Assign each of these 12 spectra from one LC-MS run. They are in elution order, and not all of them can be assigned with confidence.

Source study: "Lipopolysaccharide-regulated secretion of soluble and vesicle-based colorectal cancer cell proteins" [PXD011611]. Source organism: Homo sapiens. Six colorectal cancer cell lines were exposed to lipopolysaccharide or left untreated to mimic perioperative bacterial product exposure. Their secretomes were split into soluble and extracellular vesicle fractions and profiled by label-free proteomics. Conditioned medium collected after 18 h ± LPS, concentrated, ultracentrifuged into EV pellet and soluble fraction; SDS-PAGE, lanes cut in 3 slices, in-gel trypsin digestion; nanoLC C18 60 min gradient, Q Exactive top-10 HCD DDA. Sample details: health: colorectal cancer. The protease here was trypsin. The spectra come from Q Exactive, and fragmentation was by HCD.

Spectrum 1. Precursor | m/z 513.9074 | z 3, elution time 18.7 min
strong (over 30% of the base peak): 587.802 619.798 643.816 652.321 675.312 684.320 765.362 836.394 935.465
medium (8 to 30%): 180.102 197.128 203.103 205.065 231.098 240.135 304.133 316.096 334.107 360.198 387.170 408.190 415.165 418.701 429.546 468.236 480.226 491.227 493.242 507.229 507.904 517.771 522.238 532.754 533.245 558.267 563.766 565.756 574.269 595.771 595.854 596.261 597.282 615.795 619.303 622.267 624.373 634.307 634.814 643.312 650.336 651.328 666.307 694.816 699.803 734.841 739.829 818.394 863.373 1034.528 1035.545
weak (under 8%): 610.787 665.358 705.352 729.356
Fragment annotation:
m/z 203.103: int(TE-CO)
m/z 205.065: int(GM[+15.9949])
m/z 231.098: int(TE)
m/z 304.133: int(GM[+15.9949]V)
m/z 316.096: int(EGM[+15.9949]-H2O)
m/z 334.107: int(EGM[+15.9949])
m/z 408.190: y3
m/z 418.701: y7++
m/z 468.236: y8++
m/z 507.904: precursor-H2O+++
m/z 517.771: y9++
m/z 522.238: y4
m/z 587.802: y11-CH4SO++
m/z 610.787: y11-H2O++
m/z 619.798: y11++
m/z 650.336: y5
m/z 652.321: y12-CH4SO++
m/z 675.312: y12-H2O++
m/z 684.320: y12++
m/z 734.841: y13++
m/z 765.362: y6
m/z 818.394: y7-H2O
m/z 836.394: y7
m/z 935.465: y8
m/z 1034.528: y9
Possible sequences: {"ATEGM[+15.9949]VVADKNC[+71.0371]SK": "75%"}
Precursor neutral mass: 1538.700 Da

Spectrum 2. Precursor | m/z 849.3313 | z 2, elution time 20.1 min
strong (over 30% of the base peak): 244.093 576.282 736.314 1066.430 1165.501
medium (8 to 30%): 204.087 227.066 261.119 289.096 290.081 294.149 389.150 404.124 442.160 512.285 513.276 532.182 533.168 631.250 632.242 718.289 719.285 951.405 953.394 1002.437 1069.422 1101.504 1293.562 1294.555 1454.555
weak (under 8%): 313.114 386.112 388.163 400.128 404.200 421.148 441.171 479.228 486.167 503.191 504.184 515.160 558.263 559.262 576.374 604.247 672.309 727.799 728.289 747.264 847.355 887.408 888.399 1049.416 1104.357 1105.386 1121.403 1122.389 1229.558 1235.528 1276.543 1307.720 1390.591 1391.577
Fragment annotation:
m/z 227.066: b2-NH3
m/z 244.093: b2
m/z 289.096: int(QC[+57.0215])
m/z 290.081: int(C[+57.0215]Q[+0.9840])
m/z 294.149: y2
m/z 386.112: b3-H2O
m/z 389.150: int(C[+57.0215]Q[+0.9840]V)
m/z 404.124: b3
m/z 404.200: y3-H2O
m/z 479.228: y4
m/z 512.285: y5-CH4SO
m/z 515.160: b4-H2O
m/z 533.168: b4
m/z 559.262: y5-NH3
m/z 576.282: y5
m/z 632.242: b5
m/z 719.285: y6-NH3
m/z 736.314: y6
m/z 747.264: b6
m/z 887.408: y8-CH4SO
m/z 951.405: y8
m/z 1002.437: y9-CH4SO
m/z 1066.430: y9
m/z 1101.504: y10-CH4SO
m/z 1122.389: b9
m/z 1165.501: y10
m/z 1276.543: y11-H2O
m/z 1294.555: y11
Possible sequences: {"DQC[+57.0215]Q[+0.9840]VDSQC[+57.0215]PGQM[+15.9949]K": "99%"}
Monoisotopic mass: 1696.6491 Da
Precursor mass error: -0.6 ppm
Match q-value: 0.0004
Precursor neutral mass: 1696.648 Da
Residues whose order the peaks leave open: D1-Q2, S7-Q8, G11-Q12, M13-K14

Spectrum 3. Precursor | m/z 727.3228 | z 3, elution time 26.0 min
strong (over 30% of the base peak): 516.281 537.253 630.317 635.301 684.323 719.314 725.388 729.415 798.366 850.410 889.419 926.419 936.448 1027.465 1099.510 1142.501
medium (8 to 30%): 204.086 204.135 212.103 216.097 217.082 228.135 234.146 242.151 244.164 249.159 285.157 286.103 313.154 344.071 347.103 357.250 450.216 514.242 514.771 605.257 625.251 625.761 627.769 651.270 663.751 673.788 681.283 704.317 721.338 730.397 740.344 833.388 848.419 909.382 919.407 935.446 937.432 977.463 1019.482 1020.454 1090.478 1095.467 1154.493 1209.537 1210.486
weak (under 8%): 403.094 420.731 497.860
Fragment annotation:
m/z 216.097: int(SQ)
m/z 217.082: int(ES)
m/z 234.146: y2
m/z 450.216: y4
m/z 514.242: y9++
m/z 537.253: y5
m/z 627.769: b11++
m/z 635.301: b5
m/z 684.323: y6
m/z 704.317: b6-H2O
m/z 798.366: y7
m/z 850.410: b7
m/z 909.382: b16++
m/z 919.407: y16++
m/z 926.419: y8
m/z 937.432: b8
m/z 1020.454: b9-H2O
m/z 1027.465: y9
m/z 1142.501: y10
Possible sequences: {"KVDYESQSTDTQNFSSESK": "99%"}
Monoisotopic mass: 2178.9553 Da
Precursor mass error: -4.0 ppm
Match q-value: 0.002
Precursor neutral mass: 2178.947 Da
Cleavage: one end was not made by the enzyme
Residues whose order the peaks leave open: K1-D3, Y4-E5, S6-Q7, S18-K19

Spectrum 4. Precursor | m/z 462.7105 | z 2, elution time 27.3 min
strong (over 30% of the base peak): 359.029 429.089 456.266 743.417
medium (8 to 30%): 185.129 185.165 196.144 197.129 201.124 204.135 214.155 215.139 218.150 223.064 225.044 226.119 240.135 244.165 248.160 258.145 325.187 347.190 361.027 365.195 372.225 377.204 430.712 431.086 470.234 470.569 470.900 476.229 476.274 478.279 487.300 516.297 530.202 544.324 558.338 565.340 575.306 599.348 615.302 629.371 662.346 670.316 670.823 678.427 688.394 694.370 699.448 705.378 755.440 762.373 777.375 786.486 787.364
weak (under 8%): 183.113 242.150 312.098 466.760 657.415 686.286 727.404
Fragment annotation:
m/z 258.145: y2-H2O
m/z 377.204: y3
m/z 430.712: precursor-CH4SO++
m/z 476.274: y4
m/z 530.202: b4-H2O
m/z 662.346: y5
m/z 777.375: y6
Possible sequences: {"M[+15.9949]DWVTEK": "85%"}
Monoisotopic mass: 923.4059 Da
Precursor mass error: +0.6 ppm
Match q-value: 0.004
Precursor neutral mass: 923.406 Da
Cleavage: one end was not made by the enzyme
Residues whose order the peaks leave open: T5-K7

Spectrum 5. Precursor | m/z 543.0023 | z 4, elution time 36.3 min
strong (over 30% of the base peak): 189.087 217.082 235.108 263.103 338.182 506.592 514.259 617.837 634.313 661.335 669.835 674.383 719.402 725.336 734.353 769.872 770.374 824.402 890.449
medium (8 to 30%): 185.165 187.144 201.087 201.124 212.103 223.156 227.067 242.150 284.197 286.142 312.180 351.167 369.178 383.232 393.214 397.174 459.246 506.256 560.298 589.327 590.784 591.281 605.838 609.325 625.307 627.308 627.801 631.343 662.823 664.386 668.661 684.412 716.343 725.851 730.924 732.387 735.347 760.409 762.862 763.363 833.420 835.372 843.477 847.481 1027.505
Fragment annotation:
m/z 189.087: a2
m/z 201.087: int(AE)
m/z 217.082: b2
m/z 242.150: int(GLA)
m/z 286.142: int(DGL)
m/z 312.180: y2
m/z 369.178: int(AEAP)
m/z 459.246: y3
m/z 514.259: y9++
m/z 560.298: y4
m/z 625.307: y11-H2O++
m/z 631.343: y5
m/z 634.313: y11++
m/z 669.835: y12++
m/z 725.336: y13-H2O++
m/z 725.851: y13-NH3++
m/z 732.387: y6
m/z 734.353: y13++
m/z 769.872: y14++
m/z 770.374: y14++ isotope
m/z 833.420: y7
m/z 890.449: y8
m/z 1027.505: y9
Possible sequences: {"SEEDGLAEAPE[+14.0157]HGTTATFHR": "75%", "SEEDGLAE[+14.0157]APEHGTTATFHR": "10%"}
Precursor neutral mass: 2167.980 Da

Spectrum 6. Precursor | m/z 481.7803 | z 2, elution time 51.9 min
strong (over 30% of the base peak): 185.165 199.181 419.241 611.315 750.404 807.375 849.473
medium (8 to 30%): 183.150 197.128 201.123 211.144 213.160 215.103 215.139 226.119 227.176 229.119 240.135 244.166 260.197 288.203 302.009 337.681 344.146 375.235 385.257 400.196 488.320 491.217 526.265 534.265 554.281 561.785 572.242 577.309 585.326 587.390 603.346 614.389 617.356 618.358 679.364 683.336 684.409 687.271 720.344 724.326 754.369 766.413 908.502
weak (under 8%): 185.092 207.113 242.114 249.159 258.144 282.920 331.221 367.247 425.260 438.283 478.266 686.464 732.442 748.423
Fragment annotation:
m/z 185.165: a2
m/z 213.160: b2
m/z 260.197: y2
m/z 344.146: int(AEE[+14.0157])
m/z 491.217: int(AEE[+14.0157]F)
m/z 679.364: y5
m/z 750.404: y6
m/z 849.473: y7
Possible sequences: {"IVAEE[+14.0157]FLK": "45%", "IVAE[+14.0157]EFLK": "45%"}
Precursor neutral mass: 961.546 Da

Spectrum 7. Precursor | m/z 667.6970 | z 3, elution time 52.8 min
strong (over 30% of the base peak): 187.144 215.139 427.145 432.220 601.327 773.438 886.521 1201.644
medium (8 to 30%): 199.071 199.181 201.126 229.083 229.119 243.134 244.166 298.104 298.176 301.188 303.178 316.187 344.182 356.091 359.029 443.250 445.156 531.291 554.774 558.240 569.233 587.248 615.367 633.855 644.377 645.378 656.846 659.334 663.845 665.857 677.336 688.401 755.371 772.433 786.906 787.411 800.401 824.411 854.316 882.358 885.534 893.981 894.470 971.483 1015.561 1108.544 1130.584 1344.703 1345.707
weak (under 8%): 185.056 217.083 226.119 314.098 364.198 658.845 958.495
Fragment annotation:
m/z 187.144: a2
m/z 201.126: y2-NH3
m/z 215.139: b2
m/z 298.176: b3-H2O
m/z 316.187: b3
m/z 344.182: int(TLE)
m/z 443.250: int(TLEV)
m/z 601.327: y11++
m/z 663.845: y12-H2O++
m/z 688.401: y6
m/z 786.906: y14++
m/z 787.411: y14++ isotope
m/z 893.981: y16++
m/z 1201.644: y11
m/z 1344.703: y12
m/z 1345.707: y12 isotope
Possible sequences: {"TITLEVE[+14.0157]PSDTIENVKAK": "30%", "TITLE[+14.0157]VEPSDTIENVKAK": "10%"}
Precursor neutral mass: 2000.069 Da

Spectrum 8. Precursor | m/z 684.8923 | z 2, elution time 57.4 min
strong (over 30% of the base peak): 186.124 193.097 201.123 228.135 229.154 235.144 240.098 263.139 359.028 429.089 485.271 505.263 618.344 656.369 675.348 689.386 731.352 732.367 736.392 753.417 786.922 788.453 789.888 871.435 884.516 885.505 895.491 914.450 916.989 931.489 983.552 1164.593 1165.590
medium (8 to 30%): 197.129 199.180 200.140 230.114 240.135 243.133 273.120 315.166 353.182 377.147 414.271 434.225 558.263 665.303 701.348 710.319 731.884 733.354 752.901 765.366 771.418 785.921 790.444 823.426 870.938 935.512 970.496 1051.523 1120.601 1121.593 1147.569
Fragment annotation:
m/z 200.140: a3
m/z 228.135: b3
m/z 229.154: y2
m/z 315.166: b4
m/z 414.271: y4
m/z 485.271: b6
m/z 753.417: y7-H2O
m/z 771.418: y7
m/z 884.516: y8
Possible sequences: {"LGGSAVIS[+27.9949]LEGKPL": "35%"}
Precursor neutral mass: 1367.770 Da

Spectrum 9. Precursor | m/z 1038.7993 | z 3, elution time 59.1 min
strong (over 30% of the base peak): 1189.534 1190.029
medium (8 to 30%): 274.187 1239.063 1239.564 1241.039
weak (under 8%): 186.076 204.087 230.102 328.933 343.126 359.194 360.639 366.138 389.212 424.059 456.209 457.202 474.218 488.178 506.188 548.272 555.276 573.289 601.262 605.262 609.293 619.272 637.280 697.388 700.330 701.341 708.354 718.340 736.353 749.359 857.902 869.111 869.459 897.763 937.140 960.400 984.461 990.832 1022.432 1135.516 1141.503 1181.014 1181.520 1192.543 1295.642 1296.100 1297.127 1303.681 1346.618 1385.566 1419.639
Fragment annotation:
m/z 274.187: y2
m/z 359.194: int(GSTI)
m/z 389.212: y3
m/z 506.188: b5-H2O
m/z 609.293: a6
m/z 619.272: b6-H2O
m/z 637.280: b6
m/z 708.354: a7
m/z 718.340: b7-H2O
m/z 736.353: b7
m/z 1022.432: y8
m/z 1135.516: y9
m/z 1141.503: y19++
m/z 1181.014: y20-H2O++
m/z 1181.520: y20-NH3++
m/z 1190.029: y20++
m/z 1239.564: y21++
m/z 1296.100: y22++
m/z 1346.618: y23++
m/z 1419.639: y11
Possible sequences: {"YDGSTIVPGEQGAEYQHFIQQ[+0.9840]C[+57.0215]TDDVR": "45%", "YDGSTIVPGEQGAEYQHFIQ[+0.9840]QC[+57.0215]TDDVR": "40%"}
Precursor neutral mass: 3113.376 Da

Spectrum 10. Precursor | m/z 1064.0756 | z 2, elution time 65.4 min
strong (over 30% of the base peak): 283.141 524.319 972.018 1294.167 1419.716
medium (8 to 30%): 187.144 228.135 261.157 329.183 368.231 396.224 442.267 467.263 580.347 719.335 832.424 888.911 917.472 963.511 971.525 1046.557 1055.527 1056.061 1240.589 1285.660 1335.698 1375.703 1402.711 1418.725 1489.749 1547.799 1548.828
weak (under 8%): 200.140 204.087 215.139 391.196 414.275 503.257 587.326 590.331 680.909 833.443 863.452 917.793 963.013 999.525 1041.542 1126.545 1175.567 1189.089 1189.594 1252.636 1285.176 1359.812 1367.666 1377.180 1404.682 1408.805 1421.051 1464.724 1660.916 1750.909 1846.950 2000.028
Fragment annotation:
m/z 261.157: y3
m/z 283.141: int(PGQ)
m/z 396.224: int(LPGQ)
m/z 467.263: b5
m/z 503.257: y5
m/z 524.319: int(PGQLK)
m/z 580.347: b6
m/z 719.335: y7
m/z 832.424: y8
m/z 963.013: y18-H2O++
m/z 963.511: y18-NH3++
m/z 972.018: y18++
m/z 1046.557: y10
m/z 1175.567: y11
m/z 1402.711: y13-NH3
m/z 1408.805: b13
m/z 1419.716: y13
m/z 1547.799: y14
m/z 1660.916: y15
Possible sequences: {"ALPGQLKPFETLLSQ[+0.9840]NQGGK": "85%", "ALPGQLKPFETLLSQNQ[+0.9840]GGK": "5%"}
Monoisotopic mass: 2126.1372 Da
Precursor mass error: -0.2 ppm
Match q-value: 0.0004
Precursor neutral mass: 2126.137 Da
Residues whose order the peaks leave open: A1-L2, P3-Q5, P8-F9, T11-L12, S14-Q15, N16-Q17, G18-K20

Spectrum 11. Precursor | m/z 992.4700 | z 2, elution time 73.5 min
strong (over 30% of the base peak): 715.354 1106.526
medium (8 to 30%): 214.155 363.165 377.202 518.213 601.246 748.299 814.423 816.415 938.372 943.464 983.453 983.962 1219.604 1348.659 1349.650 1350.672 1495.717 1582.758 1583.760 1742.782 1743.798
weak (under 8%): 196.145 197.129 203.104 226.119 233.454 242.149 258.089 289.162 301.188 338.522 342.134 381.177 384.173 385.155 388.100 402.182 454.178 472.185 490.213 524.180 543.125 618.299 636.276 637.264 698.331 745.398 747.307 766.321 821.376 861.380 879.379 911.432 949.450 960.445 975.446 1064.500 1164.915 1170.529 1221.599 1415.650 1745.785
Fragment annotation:
m/z 197.129: int(VP)
m/z 214.155: a2
m/z 242.149: b2
m/z 289.162: y2
m/z 384.173: b3-H2O
m/z 385.155: b3-NH3
m/z 402.182: b3
m/z 472.185: b4-NH3
m/z 524.180: int(C[+57.0215]SFE)
m/z 618.299: y4
m/z 636.276: b5
m/z 698.331: y5-NH3
m/z 715.354: y5
m/z 747.307: b6-H2O
m/z 748.299: b6-NH3
m/z 814.423: y6
m/z 861.380: b7-NH3
m/z 943.464: y7
m/z 983.453: precursor-H2O++
m/z 983.962: precursor-NH3++
m/z 1106.526: y8
m/z 1170.529: b9
m/z 1219.604: y9
m/z 1348.659: y10
m/z 1495.717: y11
m/z 1582.758: y12
m/z 1583.760: y12 isotope
m/z 1742.782: y13
m/z 1743.798: y13 isotope
Possible sequences: {"QLC[+57.0215]SFEIYEVPWE[+14.0157]NR": "90%"}
Monoisotopic mass: 1982.9196 Da
Precursor mass error: +2.9 ppm
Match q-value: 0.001
Precursor neutral mass: 1982.925 Da
Residues whose order the peaks leave open: Q1-L2, W12-E13, N14-R15

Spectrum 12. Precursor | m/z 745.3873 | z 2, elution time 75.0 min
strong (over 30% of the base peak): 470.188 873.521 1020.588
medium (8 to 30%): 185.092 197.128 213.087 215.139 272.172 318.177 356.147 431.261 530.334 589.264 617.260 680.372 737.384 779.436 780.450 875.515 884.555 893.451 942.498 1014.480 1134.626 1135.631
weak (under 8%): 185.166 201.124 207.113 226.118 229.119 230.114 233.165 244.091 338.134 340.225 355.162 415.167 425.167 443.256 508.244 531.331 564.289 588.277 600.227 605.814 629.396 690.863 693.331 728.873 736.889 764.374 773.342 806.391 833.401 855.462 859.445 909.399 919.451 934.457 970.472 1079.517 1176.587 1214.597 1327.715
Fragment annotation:
m/z 185.092: a2
m/z 213.087: b2
m/z 318.177: y3
m/z 338.134: b3-H2O
m/z 355.162: int(PE[+14.0157]N)
m/z 356.147: b3
m/z 431.261: y4
m/z 470.188: b4
m/z 530.334: y5
m/z 589.264: a5
m/z 600.227: b5-NH3
m/z 617.260: b5
m/z 629.396: y6
m/z 873.521: y8
m/z 1020.588: y9
m/z 1134.626: y10
Possible sequences: {"DPE[+14.0157]NFPFVVLGNK": "90%"}
Monoisotopic mass: 1488.7613 Da
Precursor mass error: -0.8 ppm
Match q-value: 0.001
Precursor neutral mass: 1488.760 Da
Residues whose order the peaks leave open: D1-P2, P6-F7, G11-K13